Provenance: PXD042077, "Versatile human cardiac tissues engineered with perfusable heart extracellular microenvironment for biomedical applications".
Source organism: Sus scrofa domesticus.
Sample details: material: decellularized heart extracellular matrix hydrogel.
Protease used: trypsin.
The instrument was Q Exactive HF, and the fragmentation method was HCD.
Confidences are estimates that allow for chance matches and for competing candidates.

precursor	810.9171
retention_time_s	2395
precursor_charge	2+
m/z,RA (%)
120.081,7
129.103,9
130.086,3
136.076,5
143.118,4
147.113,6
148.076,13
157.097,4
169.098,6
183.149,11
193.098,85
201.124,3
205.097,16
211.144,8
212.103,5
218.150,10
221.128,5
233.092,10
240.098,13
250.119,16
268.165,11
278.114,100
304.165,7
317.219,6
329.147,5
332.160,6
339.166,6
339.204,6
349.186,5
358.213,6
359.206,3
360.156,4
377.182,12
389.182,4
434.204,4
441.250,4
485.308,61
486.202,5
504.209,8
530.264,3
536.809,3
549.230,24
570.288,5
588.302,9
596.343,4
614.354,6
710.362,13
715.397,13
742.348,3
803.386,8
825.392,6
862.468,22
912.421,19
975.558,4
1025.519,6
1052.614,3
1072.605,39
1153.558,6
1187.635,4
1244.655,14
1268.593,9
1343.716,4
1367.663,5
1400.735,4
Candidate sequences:
* (+57.02)-YGVGDPIFTEPAVAK - 85%
* something else - 15%
Elemental formula: C75H113N17O23 | Monoisotopic mass: 1619.8195 Da | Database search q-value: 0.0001
Fragment matches: 147.113 y1, 218.150 y2, 317.219 y3, 485.308 y5, 614.354 y6, 715.397 y7, 862.468 y8, 975.558 y9, 1072.605 y10, 536.809 y10++, 1187.635 y11, 1244.655 y12, 1343.716 y13, 1400.735 y14, 278.114 b2, 377.182 b3, 434.204 b4, 549.230 b5, 129.103 y1-H2O, 130.086 y1-NH3, 201.124 y2-NH3, 596.343 y6-H2O, 193.098 a1, 250.119 a2, 349.186 a3, 157.097 int GV, 169.098 int PA, 183.149 int PI-CO, 211.144 int PI, 268.165 int PAV, 329.147 int GVGD, 339.204 int PAVA, 358.213 int PIF, 588.302 int PIFTE, 120.081 F immonium, 136.076 Y immonium